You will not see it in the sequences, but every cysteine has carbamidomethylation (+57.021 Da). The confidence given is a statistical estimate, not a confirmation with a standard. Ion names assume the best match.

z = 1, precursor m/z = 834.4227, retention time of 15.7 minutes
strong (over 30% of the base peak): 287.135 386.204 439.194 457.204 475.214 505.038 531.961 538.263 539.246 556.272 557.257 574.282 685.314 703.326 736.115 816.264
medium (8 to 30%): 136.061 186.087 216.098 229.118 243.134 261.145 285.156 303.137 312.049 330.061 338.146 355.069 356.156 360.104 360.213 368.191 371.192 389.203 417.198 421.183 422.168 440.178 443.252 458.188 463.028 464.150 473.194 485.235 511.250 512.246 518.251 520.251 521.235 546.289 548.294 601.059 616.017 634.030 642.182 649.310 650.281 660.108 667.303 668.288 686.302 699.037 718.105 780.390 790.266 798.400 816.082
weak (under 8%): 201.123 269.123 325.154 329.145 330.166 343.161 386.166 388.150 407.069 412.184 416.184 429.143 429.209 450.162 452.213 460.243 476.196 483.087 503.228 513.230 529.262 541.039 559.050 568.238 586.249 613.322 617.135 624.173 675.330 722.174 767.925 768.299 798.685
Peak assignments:
* 186.087 = b2
* 243.134 = y2-18
* 261.145 = y2
* 287.135 = b3
* 330.166 = internal TVE
* 356.156 = b4-18
* 360.213 = y3
* 389.203 = internal TSTV
* 417.198 = internal STVE
* 443.252 = y4-18
* 457.204 = b5-18
* 458.188 = b5-17
* 475.214 = b5
* 546.289 = a6
* 548.294 = y5
* 556.272 = b6-18
* 557.257 = b6-17
* 574.282 = b6
* 675.330 = a7
* 685.314 = b7-18
* 686.302 = b7-17
* 703.326 = b7
Peptide call: ANTSTVEL - 99%
Formula: C34H59N9O15 | Calculated monoisotopic mass: 833.4131 Da | Mass error: +2.8 ppm | Matched intensity: 32% | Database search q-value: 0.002 | Taxon: Homo sapiens

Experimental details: Species sampled: Homo sapiens. Experimental condition: strain: A375; material: melanoma cells; genotype: wild type; extract: MHC class I immunopeptides (mild acid elution); method: Orbitrap Astral, data dependent acquisition. The samples were not digested with a protease. Precursor fragmentation: HCD.